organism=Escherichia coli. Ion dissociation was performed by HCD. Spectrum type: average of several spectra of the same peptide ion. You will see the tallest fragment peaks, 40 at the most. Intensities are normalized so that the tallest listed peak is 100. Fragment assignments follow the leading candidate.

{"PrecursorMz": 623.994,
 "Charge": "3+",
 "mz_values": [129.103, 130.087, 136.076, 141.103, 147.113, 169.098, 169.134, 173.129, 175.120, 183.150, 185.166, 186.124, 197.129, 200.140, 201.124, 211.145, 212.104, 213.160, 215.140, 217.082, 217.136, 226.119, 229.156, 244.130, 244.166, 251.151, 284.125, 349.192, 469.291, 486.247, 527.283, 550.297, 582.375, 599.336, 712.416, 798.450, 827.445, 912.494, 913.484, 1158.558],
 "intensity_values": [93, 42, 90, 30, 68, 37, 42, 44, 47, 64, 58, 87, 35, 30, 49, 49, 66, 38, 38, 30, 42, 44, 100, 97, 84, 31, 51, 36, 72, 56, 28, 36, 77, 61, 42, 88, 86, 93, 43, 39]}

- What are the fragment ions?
  147.113 → y1 +K
349.192 → y3 +AM
486.247 → y4 +H
599.336 → y5 +L
712.416 → y6 +I
827.445 → y7 +D
469.291 → b4
582.375 → b5 +L
798.450 → b7 +TD
912.494 → b8 +N
1158.558 → b10 +MD
129.103 → y1-H2O
130.087 → y1-NH3
913.484 → b8 isotope

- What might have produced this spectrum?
  ARQLLTDNMDILHAMK (99%)

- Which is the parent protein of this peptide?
  ATP-dependent zinc metalloprotease FtsH (ftsH, P0AAI3), residues 560 to 575.

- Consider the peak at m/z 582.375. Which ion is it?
  It is b5 at m/z 582.375: the first 5 residues (ARQLL), charge 1+.

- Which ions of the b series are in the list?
  b4, b5, b7, b8 and b10.